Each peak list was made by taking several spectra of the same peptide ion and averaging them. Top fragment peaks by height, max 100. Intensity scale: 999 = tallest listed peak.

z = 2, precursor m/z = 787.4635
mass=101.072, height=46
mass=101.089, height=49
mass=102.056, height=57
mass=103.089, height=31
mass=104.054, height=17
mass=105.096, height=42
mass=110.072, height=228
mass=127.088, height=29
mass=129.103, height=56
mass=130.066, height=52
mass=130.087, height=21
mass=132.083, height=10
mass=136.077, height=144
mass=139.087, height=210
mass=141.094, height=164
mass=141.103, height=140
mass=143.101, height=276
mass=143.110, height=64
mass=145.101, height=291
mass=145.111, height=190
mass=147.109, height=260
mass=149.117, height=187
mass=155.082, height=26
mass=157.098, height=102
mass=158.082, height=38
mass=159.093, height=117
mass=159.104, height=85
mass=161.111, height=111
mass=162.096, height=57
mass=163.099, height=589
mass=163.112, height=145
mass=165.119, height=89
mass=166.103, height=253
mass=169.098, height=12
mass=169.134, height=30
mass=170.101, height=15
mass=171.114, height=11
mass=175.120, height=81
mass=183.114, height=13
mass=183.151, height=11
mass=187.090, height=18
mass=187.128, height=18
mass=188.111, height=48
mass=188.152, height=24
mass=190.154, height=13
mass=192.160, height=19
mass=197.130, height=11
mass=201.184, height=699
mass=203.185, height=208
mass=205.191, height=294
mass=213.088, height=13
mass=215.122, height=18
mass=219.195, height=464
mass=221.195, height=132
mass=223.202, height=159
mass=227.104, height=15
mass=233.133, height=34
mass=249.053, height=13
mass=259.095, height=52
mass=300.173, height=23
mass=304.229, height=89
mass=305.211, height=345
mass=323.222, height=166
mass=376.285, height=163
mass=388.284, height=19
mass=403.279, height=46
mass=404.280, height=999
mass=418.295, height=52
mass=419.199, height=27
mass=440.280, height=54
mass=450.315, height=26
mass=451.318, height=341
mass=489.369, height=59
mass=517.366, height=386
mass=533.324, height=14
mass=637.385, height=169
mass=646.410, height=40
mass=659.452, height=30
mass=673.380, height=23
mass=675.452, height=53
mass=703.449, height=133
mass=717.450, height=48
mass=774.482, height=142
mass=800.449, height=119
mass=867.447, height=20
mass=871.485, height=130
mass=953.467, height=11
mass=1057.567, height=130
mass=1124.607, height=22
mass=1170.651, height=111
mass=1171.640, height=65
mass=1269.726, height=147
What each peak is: 451.318 = y1, 637.385 = y3, 800.449 = y4, 871.485 = y5, 1057.567 = y6, 1170.651 = y7, 404.280 = b1, 517.366 = b2, 703.449 = b3, 774.482 = b4, 376.285 = a1, 489.369 = a2, 675.452 = a3, 102.056 = immonium E, 136.077 = immonium Y, 159.093 = immonium W, 305.211 = whole tag, 1171.640 = y7 13C
Suggested sequence: [iTRAQ8plex]-VIWAYGEK[iTRAQ8plex]
ID confidence: 0.99
PTMs: an iTRAQ 8-plex tag on the N-terminus and an iTRAQ 8-plex tag on K8
Molecular formula: C61[13C]14H116N16[15N]2O18
Monoisotopic mass: 1572.9125 Da
Share of listed intensity explained: 34%
Bonds covered: 6 of 7
Source protein: Bifunctional polymyxin resistance protein ArnA (arnA, P77398)
Protein positions: 473-480
Order not fixed by the main ion series: G6-E7

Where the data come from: Source organism: Escherichia coli. The data were collected using HCD fragmentation.